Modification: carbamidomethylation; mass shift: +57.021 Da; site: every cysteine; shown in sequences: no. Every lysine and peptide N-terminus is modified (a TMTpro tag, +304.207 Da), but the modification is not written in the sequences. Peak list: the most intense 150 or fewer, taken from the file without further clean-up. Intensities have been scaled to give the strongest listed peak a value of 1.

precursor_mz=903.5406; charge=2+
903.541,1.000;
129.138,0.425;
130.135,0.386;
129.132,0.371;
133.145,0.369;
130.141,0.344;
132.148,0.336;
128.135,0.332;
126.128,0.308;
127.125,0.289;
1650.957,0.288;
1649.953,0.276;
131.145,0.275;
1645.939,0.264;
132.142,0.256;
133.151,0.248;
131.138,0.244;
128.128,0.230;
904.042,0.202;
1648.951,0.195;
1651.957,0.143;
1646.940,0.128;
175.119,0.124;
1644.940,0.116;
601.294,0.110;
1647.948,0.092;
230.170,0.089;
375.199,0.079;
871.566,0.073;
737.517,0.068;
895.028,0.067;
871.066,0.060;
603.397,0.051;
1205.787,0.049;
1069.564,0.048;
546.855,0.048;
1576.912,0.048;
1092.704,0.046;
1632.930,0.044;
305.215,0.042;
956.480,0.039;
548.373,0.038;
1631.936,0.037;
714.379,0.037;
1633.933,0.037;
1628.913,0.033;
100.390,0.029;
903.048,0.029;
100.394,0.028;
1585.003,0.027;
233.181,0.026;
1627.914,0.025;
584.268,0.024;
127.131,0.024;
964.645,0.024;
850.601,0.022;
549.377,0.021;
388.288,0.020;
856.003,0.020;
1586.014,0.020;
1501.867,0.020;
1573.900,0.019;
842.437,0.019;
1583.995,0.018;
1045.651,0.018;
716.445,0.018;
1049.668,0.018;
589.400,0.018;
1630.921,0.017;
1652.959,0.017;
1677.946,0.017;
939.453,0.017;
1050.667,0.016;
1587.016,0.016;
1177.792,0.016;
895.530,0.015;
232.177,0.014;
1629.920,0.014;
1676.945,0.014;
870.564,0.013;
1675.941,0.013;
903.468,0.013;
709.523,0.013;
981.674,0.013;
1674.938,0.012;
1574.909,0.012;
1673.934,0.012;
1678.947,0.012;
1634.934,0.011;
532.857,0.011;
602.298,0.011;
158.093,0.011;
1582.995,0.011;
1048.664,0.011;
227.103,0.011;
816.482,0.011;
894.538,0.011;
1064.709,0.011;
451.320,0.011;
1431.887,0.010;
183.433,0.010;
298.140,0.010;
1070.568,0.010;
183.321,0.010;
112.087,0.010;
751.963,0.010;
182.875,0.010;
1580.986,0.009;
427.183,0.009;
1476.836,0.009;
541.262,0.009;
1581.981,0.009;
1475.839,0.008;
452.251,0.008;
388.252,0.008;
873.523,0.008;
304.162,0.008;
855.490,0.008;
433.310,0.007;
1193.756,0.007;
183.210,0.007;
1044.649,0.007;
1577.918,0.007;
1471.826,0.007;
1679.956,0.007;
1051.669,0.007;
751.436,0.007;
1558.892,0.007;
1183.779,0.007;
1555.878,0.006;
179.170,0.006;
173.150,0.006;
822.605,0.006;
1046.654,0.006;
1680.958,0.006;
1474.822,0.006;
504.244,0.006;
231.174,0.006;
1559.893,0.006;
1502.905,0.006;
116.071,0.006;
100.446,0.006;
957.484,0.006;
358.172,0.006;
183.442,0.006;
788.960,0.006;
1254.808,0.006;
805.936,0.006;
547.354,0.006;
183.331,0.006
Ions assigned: 175.12: y1 +R, 304.16: y2 +E, 375.20: y3 +A, 504.24: y4 +E, 601.29: y5 +P, 714.38: y6 +L, 842.44: y7 +Q, 956.48: y8 +N, 1069.56: y9 +I, 737.52: b1 +K, 850.60: b2 +I, 964.65: b3 +N, 1092.70: b4 +Q, 1205.79: b5 +L, 603.40: b5++, 1431.89: b7 +PE, 716.45: b7++, 751.96: b8++ +A, 816.48: b9++ +E, 158.09: y1-NH3, 358.17: y3-NH3, 584.27: y5-NH3, 939.45: y8-NH3, 709.52: a1, 822.61: a2, 1064.71: a4, 1177.79: a5, 894.54: precursor-H2O++, 895.03: precursor-NH3++, 903.54: precursor++, 298.14: PEA internal, 427.18: PEAE internal, 112.09: R-NH3 immonium, 305.22: tag ion, 126.13: reporter, 127.13: reporter, 127.13: reporter, 128.13: reporter, 128.14: reporter, 129.13: reporter, 129.14: reporter, 130.14: reporter, 130.14: reporter, 131.14: reporter, 131.15: reporter, 132.14: reporter, 132.15: reporter, 133.15: reporter, 133.15: reporter, 602.30: y5 iso1, 895.53: precursor-NH3++ iso1, 904.04: precursor++ iso1, 957.48: y8 iso1, 1070.57: y9 iso1
Possible identities:
* KINQLPEAER (99%)
Elemental formula: C67[13C]14H138N18[15N]4O23
Share of listed intensity explained: 70%
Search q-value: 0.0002
Protein: Transmembrane protein 126A (TMEM126A, Q9H061)
Position in protein: 20-29
Neutral mass: 1805.067 Da

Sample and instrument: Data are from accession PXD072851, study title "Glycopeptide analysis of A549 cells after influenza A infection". Enzyme used for proteolysis: trypsin. Spectra were acquired by HCD fragmentation.